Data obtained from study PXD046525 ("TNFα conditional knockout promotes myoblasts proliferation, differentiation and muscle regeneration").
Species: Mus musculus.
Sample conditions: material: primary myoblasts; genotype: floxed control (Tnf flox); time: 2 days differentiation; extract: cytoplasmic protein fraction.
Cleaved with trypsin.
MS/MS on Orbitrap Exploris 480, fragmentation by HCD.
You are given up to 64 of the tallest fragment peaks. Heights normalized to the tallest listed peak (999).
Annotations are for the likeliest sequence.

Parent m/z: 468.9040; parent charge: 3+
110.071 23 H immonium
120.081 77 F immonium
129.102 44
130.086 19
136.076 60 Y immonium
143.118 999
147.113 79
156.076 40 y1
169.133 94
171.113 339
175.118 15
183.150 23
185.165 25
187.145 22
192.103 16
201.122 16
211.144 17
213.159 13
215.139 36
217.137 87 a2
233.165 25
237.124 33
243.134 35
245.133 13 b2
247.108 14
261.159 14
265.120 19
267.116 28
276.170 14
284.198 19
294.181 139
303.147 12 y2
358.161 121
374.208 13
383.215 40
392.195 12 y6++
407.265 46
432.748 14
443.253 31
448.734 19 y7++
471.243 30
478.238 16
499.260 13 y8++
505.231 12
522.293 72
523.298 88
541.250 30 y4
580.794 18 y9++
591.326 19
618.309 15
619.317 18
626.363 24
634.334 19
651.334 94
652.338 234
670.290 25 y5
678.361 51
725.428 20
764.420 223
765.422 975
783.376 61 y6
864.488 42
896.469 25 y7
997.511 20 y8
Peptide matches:
* IMYTILEHTFH	0.90
Chemical formula: C66H97N15O17S
Error: -0.4 ppm
Backbone bonds with an ion: 8 of 10
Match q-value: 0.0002
Protein match: Glycine--tRNA ligase (Gars1, Q9CZD3)
Residues: 574-584
Neutral mass: 1403.690 Da
Peptide ends: one end was not made by the enzyme
Residues whose order the peaks leave open: I1-M2, H8-T9